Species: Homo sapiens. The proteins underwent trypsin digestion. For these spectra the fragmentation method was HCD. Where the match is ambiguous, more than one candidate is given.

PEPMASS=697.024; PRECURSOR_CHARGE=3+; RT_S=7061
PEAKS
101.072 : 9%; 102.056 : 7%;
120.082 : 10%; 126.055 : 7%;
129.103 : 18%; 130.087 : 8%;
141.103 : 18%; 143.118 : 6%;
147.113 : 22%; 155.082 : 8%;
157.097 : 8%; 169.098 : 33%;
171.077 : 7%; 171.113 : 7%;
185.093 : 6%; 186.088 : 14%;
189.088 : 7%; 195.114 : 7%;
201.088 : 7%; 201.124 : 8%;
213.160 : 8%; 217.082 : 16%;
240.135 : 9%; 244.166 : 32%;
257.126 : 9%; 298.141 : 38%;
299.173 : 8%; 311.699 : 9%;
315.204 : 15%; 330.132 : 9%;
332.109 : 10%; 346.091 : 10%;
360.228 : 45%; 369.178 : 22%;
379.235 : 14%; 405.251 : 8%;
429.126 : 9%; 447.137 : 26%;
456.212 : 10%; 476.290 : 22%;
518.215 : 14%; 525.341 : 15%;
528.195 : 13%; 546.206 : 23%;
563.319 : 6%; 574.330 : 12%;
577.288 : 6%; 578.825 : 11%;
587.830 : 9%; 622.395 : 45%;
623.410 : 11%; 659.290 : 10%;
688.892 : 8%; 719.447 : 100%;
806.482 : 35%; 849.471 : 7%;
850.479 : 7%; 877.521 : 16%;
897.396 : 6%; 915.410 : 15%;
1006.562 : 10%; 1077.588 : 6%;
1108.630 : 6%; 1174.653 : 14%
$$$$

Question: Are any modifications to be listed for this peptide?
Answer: The answer is no.

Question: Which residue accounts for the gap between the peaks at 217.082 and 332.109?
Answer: The step is 115.027; aspartate (D) has residue mass 115.027 and matches it.

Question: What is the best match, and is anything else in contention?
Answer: TDDDVIGQAPAEASPPPIAPK (0.99)

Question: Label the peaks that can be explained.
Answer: Imm-Q 101.07; Imm-E 102.06; y1-H2O 129.10; y1-NH3 130.09; AP-CO internal 141.10; IG-CO internal 143.12; y1 147.11; SP-CO internal 157.10; AP internal 169.10; IG internal 171.11; SP internal 185.09; GQ internal 186.09; a2 189.09; PP internal 195.11; AE internal 201.09; VI internal 213.16; b2 217.08; APA internal 240.14; y2 244.17; GQA internal 257.13; PAE internal 298.14; IGQ internal 299.17; y6++ 311.70; y3 315.20; DDV internal 330.13; b3 332.11; DDD internal 346.09; y7++ 360.23; APAE internal 369.18; PPIA internal 379.24; PPPI internal 405.25; b4-H2O 429.13; b4 447.14; PAEAS internal 456.21; PPPIA internal 476.29; a5 518.22; y5 525.34; b5-H2O 528.20; b5 546.21; y12-H2O++ 578.83; y12++ 587.83; y6 622.40; b6 659.29; y7 719.45; y8 806.48; y9 877.52; b9-H2O 897.40; b9 915.41; y10 1006.56; y12 1174.65

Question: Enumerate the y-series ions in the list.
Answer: y1, y2, y3, y5, y6, y7, y8, y9, y10 and y12.

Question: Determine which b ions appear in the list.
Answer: b2, b3, b4, b5, b6 and b9.

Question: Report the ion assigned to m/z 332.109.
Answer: m/z: 332.109 | Ion: b3 | Description: the first 3 residues (TDD), charge 1+

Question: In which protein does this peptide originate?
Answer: Cordon-bleu protein-like 1 (COBLL1, Q53SF7), residues 934 to 954.